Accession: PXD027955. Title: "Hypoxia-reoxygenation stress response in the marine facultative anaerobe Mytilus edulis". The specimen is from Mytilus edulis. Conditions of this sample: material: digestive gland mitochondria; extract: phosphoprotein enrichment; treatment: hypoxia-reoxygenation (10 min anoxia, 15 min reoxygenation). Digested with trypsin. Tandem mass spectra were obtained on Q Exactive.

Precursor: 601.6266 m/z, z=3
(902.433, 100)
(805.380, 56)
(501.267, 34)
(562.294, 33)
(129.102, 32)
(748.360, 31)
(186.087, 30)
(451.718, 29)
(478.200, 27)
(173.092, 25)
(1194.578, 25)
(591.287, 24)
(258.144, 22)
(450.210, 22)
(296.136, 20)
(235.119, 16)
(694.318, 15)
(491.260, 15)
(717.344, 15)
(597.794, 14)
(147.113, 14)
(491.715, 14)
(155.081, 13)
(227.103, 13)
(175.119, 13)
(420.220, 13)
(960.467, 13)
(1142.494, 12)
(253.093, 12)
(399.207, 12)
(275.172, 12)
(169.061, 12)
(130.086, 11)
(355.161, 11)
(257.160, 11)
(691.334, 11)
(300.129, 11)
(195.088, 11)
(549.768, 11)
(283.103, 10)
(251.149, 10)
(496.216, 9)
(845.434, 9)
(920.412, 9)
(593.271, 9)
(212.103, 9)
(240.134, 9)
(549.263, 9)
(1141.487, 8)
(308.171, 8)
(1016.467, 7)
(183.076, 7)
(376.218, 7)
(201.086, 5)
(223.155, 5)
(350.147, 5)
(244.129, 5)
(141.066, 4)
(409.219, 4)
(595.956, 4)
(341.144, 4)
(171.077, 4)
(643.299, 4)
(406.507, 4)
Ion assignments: 147.113 (y1 +K); 275.172 (y2 +Q); 501.267 (y4 +PE); 717.344 (y6 +SE); 845.434 (y7 +K); 960.467 (y8 +D); 549.263 (y9^2 +H); 1194.578 (y10 +P); 597.794 (y10^2); 201.086 (b2 +EA); 496.216 (b5 +TGH); 129.102 (y1-H2O); 130.086 (y1-NH3); 257.160 (y2-H2O); 258.144 (y2-NH3); 183.076 (b2-H2O); 341.144 (b4-H2O); 478.200 (b5-H2O); 591.287 (b6-H2O); 643.299 (b12-NH3^2); 691.334 (b13-H2O^2); 173.092 (a2); 595.956 (parent-NH3^3); 296.136 (internal-TGH); 308.171 (internal-GHL); 350.147 (internal-PHD); 355.161 (internal-PEQ); 409.219 (internal-TGHL); 694.318 (internal-PHDKSE); 549.768 (y9^2 iso1)
Top candidate: EATGHLPHDKSEPEQK (confident, 99%)
Modifications: none | Formula: C76H119N23O28 | Intensity explained: 42% | Organism: Mytilus edulis | Neutral mass: 1801.858 Da